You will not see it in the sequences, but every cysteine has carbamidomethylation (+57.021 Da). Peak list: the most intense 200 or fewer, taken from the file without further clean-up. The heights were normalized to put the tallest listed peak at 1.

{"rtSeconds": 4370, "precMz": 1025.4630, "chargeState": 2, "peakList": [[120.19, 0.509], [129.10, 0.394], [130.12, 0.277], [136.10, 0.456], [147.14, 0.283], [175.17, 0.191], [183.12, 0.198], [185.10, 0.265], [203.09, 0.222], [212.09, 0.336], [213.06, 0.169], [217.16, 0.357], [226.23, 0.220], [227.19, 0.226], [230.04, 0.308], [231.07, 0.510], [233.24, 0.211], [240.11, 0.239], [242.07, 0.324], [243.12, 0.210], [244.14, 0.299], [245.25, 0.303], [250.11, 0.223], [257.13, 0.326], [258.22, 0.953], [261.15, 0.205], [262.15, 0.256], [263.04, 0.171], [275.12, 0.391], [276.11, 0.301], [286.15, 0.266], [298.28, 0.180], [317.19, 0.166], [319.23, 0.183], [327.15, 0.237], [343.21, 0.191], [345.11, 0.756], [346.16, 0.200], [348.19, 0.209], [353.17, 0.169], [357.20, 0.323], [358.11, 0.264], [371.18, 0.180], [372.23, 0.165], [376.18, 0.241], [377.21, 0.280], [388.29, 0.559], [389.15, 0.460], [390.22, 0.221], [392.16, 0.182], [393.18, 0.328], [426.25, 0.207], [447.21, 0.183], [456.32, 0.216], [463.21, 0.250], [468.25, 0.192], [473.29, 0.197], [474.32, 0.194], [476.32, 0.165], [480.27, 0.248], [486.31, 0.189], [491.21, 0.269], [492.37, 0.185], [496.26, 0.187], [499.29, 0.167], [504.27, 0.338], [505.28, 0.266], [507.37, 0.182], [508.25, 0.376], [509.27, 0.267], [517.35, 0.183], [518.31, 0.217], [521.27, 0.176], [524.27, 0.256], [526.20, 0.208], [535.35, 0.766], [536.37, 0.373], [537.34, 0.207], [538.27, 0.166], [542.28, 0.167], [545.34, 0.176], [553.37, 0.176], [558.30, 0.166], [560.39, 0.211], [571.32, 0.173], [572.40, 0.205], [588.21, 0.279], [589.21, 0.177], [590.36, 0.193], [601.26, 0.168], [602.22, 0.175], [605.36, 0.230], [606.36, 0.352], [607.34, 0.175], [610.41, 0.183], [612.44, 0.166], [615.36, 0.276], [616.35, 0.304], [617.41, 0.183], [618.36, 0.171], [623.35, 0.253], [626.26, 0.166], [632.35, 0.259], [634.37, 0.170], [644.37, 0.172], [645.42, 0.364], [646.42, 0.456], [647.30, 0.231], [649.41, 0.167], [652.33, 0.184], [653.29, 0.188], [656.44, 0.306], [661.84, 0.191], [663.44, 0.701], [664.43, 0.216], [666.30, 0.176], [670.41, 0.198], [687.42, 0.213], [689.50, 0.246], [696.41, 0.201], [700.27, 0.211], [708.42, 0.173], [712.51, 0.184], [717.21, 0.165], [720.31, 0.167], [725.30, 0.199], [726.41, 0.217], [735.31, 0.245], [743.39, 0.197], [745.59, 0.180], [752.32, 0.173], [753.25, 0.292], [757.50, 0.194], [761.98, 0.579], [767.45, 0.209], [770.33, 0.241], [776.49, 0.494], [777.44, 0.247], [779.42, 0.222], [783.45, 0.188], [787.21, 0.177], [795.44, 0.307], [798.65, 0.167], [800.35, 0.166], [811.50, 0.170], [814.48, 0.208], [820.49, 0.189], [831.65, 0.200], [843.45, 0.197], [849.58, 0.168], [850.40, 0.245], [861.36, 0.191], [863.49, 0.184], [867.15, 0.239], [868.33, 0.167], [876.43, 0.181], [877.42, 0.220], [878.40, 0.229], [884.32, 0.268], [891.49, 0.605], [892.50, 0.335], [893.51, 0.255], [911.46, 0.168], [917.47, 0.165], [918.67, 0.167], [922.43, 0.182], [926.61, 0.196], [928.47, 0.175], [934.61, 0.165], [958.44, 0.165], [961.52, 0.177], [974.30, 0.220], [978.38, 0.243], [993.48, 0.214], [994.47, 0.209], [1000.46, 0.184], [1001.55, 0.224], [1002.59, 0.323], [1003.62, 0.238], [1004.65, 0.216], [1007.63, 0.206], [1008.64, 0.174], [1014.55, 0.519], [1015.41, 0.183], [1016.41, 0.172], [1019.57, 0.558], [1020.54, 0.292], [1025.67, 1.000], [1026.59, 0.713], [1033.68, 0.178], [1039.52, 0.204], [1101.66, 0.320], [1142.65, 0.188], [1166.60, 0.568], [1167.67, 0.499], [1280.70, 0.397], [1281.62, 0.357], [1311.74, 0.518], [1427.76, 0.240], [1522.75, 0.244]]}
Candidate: DDNYDFNFQDIQFLQK (confidence 99%)
PTMs: none; Formula: C93H128N22O31; Calculated mass: 2048.9116 Da; Error: -0.1 ppm; Matched intensity: 26%; Bonds covered: 14 of 15; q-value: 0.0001; Species: Exaiptasia diaphana; Precursor neutral mass: 2048.911 Da
Peak assignments: {"147.14": "y1+", "275.12": "y2+", "388.29": "y3+", "535.35": "y4+", "663.44": "y5+", "776.49": "y6+", "891.49": "y7+", "1019.57": "y8+", "1166.60": "y9+", "1280.70": "y10+", "1427.76": "y11+", "231.07": "b2+", "345.11": "b3+", "508.25": "b4+", "770.33": "b6+", "884.32": "b7+", "129.10": "y1-H2O+", "257.13": "y2-H2O+", "517.35": "y4-H2O+", "518.31": "y4-NH3+", "645.42": "y5-H2O+", "1001.55": "y8-H2O+", "327.15": "b3-H2O+", "491.21": "b4-NH3+", "752.32": "b6-H2O+", "753.25": "b6-NH3+", "203.09": "a2+", "317.19": "a3+", "120.19": "Imm-F", "136.10": "Imm-Y", "664.43": "y5+ M+1", "777.44": "y6+ M+1", "892.50": "y7+ M+1", "1020.54": "y8+ M+1", "1167.67": "y9+ M+1", "1281.62": "y10+ M+1"}

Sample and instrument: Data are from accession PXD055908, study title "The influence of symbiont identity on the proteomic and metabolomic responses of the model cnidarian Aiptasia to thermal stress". The sample analysed here came from Exaiptasia diaphana. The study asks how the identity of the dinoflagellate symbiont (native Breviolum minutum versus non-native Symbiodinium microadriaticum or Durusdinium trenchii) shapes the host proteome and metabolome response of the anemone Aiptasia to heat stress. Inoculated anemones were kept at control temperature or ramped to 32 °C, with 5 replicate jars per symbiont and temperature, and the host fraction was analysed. The sample: material: host tissue fraction (symbionts removed). Digested with trypsin. Run on Orbitrap Fusion Lumos, fragmented with HCD. Expect fragment mass errors of up to 0.5 m/z.